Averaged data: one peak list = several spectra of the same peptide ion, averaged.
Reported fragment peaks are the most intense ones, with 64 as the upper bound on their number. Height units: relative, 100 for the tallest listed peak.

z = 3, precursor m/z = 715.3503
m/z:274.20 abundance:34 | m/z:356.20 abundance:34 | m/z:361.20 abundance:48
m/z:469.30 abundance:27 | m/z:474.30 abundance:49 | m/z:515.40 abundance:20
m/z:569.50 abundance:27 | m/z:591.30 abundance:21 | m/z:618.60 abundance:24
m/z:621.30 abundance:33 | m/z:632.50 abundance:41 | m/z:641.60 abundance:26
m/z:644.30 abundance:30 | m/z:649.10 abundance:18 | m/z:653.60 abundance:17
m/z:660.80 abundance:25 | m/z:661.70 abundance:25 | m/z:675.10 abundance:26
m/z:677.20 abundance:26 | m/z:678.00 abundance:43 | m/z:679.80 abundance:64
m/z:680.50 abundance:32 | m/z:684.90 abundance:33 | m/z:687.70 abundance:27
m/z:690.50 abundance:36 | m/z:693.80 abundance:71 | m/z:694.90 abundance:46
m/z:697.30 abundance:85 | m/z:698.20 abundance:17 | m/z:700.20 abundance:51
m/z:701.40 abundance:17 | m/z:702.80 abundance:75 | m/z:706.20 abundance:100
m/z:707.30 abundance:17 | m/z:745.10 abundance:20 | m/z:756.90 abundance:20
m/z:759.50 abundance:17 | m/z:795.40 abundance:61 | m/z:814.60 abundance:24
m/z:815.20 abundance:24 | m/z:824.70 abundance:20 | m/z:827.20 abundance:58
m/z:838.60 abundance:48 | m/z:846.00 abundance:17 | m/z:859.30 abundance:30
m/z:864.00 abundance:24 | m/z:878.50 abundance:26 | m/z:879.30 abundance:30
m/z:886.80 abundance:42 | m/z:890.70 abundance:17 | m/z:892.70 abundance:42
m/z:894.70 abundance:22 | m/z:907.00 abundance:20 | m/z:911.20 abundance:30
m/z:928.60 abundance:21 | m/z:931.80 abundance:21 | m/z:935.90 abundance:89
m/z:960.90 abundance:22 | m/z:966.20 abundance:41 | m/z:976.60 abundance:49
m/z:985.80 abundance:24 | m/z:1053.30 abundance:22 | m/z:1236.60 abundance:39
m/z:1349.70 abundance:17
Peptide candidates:
  NQLIYTEVC[+57.0215]DLSSM[+15.9949]LSVR (very high, 99%)
Modifications: carbamidomethylation on C9 and oxidation on M14
Intensity explained: 32%
Protein match: Uncharacterized oxidoreductase pbr1 (pbr1, O13822)
Protein positions: 106-123
Species: Schizosaccharomyces pombe
Residues the ladder does not order: N1-L3, E7-D10
Annotated peaks:
y2: 274.20
y3: 361.20
y4: 474.30
y5: 621.30
y7: 795.40
y12(2+): 706.20
y13(2+): 756.90
y14(2+): 838.60
b3: 356.20
b4: 469.30
b10: 1236.60
b11: 1349.70
b15(2+): 892.70
b16(2+): 935.90
b17(2+): 985.80
b17-H2O(2+): 976.60

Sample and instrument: Species: Schizosaccharomyces pombe. Precursor fragmentation: CID. The fragment scans are low resolution (about ±0.5 m/z).